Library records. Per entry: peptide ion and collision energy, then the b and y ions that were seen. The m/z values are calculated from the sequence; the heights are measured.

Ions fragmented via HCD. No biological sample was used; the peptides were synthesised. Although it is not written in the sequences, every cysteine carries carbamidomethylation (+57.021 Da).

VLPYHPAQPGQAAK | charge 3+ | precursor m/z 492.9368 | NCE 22
147.113  0.01 y1
213.160  0.14 b2
218.150  0.01 y2
286.164  0.01 y6++
289.187  0.01 y3
350.193  0.01 y7++
434.238  0.01 y9++
502.767  0.07 y10++
571.320  0.05 y6
584.299  0.01 y11++
610.335  0.01 b5
632.825  1.00 y12++
689.367  0.03 y13++
699.378  0.01 y7
770.416  0.01 y8
867.468  0.10 y9
1004.527  0.01 y10

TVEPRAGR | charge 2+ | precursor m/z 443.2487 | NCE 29
175.119  0.30 y1
201.123  0.27 b2
278.669  1.00 y5++
330.166  0.08 b3
343.191  0.06 y6++
556.331  0.06 y5

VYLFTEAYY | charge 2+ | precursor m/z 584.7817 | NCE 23
182.081  1.00 y1
263.139  0.10 b2
345.145  0.19 y2
753.382  0.07 b6
824.419  0.12 b7
987.482  0.14 b8

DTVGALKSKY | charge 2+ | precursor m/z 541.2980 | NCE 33
182.081  0.19 y1
217.082  0.63 b2
310.176  0.09 y2
316.150  0.04 b3
319.697  0.01 y5++
355.216  0.04 y6++
373.172  0.11 b4
383.727  0.20 y7++
397.208  0.16 y3
433.261  0.42 y8++
444.209  0.10 b5
450.761  0.02 b9++
483.785  0.08 y9++
525.303  0.24 y4
638.387  0.22 y5
709.424  0.14 y6
766.446  1.00 y7
772.420  0.05 b8
865.514  0.27 y8
900.515  0.04 b9

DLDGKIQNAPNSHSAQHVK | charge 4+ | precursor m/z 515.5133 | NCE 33
147.113  0.73 y1
229.118  0.38 b2
246.181  0.25 y2
552.781  0.89 y10++
572.636  0.24 y16+++
588.299  0.49 y11++
610.978  1.00 y17+++
638.314  0.34 b18+++
645.321  0.28 y12++
669.368  0.38 y6
709.350  0.44 y13++
765.892  0.30 y14++
806.427  0.22 y7

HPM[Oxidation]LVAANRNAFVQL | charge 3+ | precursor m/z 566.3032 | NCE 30
132.102  0.37 y1
235.119  0.21 b2
260.160  0.17 y2
359.229  0.02 y3
495.238  0.03 b4
516.783  0.26 y9++
560.788  0.07 b10++
594.307  0.03 b5
596.306  0.57 b11++
665.344  0.04 b6
669.840  1.00 b12++
719.375  0.58 b13++
783.404  0.20 b14++
1032.558  0.04 y9